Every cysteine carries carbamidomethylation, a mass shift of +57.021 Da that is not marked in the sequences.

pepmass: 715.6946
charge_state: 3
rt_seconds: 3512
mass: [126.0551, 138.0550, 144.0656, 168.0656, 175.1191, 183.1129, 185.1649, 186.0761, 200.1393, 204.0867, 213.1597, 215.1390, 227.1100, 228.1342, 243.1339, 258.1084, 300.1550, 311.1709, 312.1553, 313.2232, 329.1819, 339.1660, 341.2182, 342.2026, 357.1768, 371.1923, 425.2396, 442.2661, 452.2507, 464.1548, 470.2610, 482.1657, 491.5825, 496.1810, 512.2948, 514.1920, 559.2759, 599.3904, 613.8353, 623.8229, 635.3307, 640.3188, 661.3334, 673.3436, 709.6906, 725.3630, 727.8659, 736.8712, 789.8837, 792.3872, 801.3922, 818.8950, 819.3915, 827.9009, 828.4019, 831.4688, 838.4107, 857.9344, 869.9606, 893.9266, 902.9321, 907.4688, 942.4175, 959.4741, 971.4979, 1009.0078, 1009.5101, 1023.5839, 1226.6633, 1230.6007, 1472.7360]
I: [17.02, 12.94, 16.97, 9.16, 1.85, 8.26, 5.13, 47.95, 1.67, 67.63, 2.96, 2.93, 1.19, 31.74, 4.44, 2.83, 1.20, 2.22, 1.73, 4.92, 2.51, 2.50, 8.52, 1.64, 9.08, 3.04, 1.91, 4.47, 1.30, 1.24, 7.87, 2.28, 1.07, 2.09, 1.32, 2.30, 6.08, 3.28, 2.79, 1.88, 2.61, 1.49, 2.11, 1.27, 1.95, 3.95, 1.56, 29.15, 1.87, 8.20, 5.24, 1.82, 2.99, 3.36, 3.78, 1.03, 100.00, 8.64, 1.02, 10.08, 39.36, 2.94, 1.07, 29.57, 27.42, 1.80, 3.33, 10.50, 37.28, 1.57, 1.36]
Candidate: GAVIEPEQGT[+203.0794]ELPS[+203.0794]RR (fairly high, 85%)
PTMs: an N-acetylhexosamine on T10 and an N-acetylhexosamine on S14; Formula: C89H149N25O36; Theoretical neutral mass: 2144.0597 Da; Explained intensity: 40%; Organism: Homo sapiens
Fragment ions: 838.4107 y11++ | 902.9321 y12++ | 228.1342 b3 | 959.4741 y13++ | 893.9266 y12-H2O++ | 341.2182 b4 | 470.2610 b5 | 313.2232 a4 | 442.2661 a5 | 725.3630 y9++ | 1009.5101 y14++ 13C | 311.1709 y3++ | 661.3334 y8++ | 709.6906 prec-H2O+++ | 623.8229 y7-H2O++ | 789.8837 y10++ | 175.1191 y1 | 1009.0078 y14++ | 200.1393 a3 | 342.2026 int. VIE | 452.2507 b5-H2O | 831.4688 y5

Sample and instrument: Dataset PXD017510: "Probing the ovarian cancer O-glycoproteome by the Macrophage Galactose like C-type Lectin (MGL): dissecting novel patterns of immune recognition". Origin (species): Homo sapiens. The sample: strain: SKOV-3; material: total cell lysate; genotype: COSMC knockout (SimpleCell); medium: McCoy's 5a with 10% fetal calf serum; health: ovarian cancer; extract: VVA lectin weak affinity chromatography Tn-glycopeptide enrichment. Enzyme: trypsin. The spectra come from Orbitrap Fusion, and fragmentation was by HCD.